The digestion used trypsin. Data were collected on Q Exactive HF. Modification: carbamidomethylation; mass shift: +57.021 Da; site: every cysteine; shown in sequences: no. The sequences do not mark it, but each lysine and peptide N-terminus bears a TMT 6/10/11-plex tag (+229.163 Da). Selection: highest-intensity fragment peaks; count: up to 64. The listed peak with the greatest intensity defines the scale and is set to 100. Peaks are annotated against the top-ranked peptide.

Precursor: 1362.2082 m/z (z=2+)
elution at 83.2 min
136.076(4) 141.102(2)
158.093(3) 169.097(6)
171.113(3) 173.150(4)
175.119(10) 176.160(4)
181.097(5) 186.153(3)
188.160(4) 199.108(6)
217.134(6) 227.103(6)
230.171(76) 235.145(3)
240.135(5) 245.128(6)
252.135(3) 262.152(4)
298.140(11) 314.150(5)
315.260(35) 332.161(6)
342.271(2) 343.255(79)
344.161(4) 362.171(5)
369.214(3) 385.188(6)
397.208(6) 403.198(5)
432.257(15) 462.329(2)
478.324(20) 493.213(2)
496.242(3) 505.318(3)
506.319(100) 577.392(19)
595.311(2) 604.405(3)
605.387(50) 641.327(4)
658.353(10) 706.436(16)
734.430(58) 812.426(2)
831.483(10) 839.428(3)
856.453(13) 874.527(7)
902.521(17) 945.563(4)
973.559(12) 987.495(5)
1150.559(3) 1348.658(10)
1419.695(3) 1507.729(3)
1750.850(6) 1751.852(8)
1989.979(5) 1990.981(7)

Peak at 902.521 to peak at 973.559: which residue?
They sit 71.038 apart, and that matches alanine (A) (residue mass 71.037).

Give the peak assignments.
136.076	imm Y
141.102	PA-CO internal
158.093	y1-NH3
169.097	PA internal
171.113	AV internal
175.119	y1
181.097	PT-H2O internal
199.108	PT internal
227.103	EP internal
230.171	intact tag
240.135	PAA internal
245.128	y2-NH3
262.152	y2
298.140	EPA internal
314.150	PFS-H2O internal
315.260	a1
332.161	PFS internal
343.255	b1
344.161	PTY-H2O internal
362.171	PTY internal
397.208	VEPA internal
403.198	APFS internal
432.257	y4
478.324	a2
493.213	PTYM internal
496.242	PTPEA internal
506.319	b2
577.392	a3
595.311	PTPEAV internal
605.387	b3
641.327	y6-NH3
658.353	y6
706.436	a4
734.430	b4
831.483	b5
839.428	y8-NH3
856.453	y8
874.527	a6
902.521	b6
945.563	a7
973.559	b7
987.495	y9
1150.559	y10
1348.658	y12
1419.695	y13
1750.850	y16
1751.852	y16 13C
1989.979	y19
1990.981	y19 13C

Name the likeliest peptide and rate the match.
1. LYVEPAAPFSAPTYMPTPEAVSR - firm

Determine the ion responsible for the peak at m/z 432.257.
m/z 432.257 is y4: the last 4 residues (AVSR), charge 1+.

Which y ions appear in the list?
y1, y2, y4, y6, y8, y9, y10, y12, y13, y16 and y19.